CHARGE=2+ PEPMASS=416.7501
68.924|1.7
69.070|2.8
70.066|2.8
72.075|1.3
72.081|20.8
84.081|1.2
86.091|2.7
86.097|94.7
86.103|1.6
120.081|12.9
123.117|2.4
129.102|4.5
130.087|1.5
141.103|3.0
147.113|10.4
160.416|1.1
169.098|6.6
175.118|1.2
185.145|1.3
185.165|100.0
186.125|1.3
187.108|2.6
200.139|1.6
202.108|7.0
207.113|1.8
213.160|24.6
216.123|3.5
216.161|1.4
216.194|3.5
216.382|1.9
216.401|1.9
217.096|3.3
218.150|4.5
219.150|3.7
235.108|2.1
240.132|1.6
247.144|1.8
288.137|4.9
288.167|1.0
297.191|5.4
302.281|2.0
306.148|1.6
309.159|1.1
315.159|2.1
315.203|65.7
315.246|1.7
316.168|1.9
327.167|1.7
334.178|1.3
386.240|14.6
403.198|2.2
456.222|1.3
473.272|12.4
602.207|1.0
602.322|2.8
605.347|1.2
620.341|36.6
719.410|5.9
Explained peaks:
  147.113 y1
  218.150 y2
  315.203 y3
  386.240 y4
  473.272 y5
  620.341 y6
  719.410 y7
  213.160 b2
  129.102 y1-H2O
  130.087 y1-NH3
  200.139 y2-H2O
  297.191 y3-H2O
  185.165 a2
  141.103 internal AP-CO
  169.098 internal AP
  207.113 internal FS-CO
  217.096 internal FS-H2O
  219.150 internal VF-CO
  235.108 internal FS
  240.132 internal APA
  247.144 internal VF
  316.168 internal VFS-H2O
  327.167 internal SAPA
  334.178 internal VFS
  403.198 internal FSAP
  70.066 imm. P
  72.081 imm. V
  84.081 imm. K-NH3
  86.097 imm. L/I
  120.081 imm. F
Best candidate: IVFSAPAK
Confidence: 0.99
Modified residues: none
Molecular formula: C40H65N9O10
Calculated monoisotopic mass: 831.4854 Da
Error: +0.2 ppm
Matched intensity: 88%
Backbone bonds with an ion: 7 of 7
Source protein: Glyceraldehyde-3-phosphate dehydrogenase (GAP, D7FSU9)
Residues: 160-167
Protein's organism: Ectocarpus siliculosus
Observed mass: 831.486 Da
Order not shown by the fragments: none

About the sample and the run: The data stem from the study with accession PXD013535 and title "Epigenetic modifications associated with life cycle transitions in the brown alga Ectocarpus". This sample is of Ectocarpus siliculosus origin. Sample conditions: strain: Ec32; material: histones from isolated nuclei; extract: acid-extracted histones, SDS-PAGE gel band, protease digest. Digestion: trypsin. Data were collected with HCD fragmentation on Q Exactive HF-X.